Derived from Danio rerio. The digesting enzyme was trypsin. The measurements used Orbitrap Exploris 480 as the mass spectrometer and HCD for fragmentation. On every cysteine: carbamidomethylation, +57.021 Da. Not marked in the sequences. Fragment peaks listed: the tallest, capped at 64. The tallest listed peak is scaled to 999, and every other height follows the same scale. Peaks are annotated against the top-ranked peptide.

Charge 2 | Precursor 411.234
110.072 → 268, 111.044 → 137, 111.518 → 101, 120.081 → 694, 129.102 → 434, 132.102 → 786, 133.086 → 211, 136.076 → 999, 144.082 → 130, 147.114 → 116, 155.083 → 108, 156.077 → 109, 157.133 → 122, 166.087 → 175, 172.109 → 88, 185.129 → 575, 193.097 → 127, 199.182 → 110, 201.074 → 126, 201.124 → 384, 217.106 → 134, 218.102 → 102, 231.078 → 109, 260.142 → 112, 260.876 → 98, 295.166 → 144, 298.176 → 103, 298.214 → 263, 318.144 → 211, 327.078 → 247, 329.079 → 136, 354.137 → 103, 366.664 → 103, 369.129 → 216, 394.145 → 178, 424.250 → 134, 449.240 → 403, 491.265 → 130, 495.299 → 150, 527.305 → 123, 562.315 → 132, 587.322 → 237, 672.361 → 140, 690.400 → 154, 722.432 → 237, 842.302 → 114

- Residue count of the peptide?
  Length: 7 residues.

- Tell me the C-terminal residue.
  The residue is leucine or isoleucine (L/I).

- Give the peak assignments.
  y1 at 132.102, immonium Y at 136.076, b2 at 260.142, y2 at 295.166, int. PGY at 318.144, y4 at 449.240, b5 at 527.305, b6-H2O at 672.361

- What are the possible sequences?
  MKLPGYL (probable)

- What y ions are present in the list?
  y1, y2 and y4.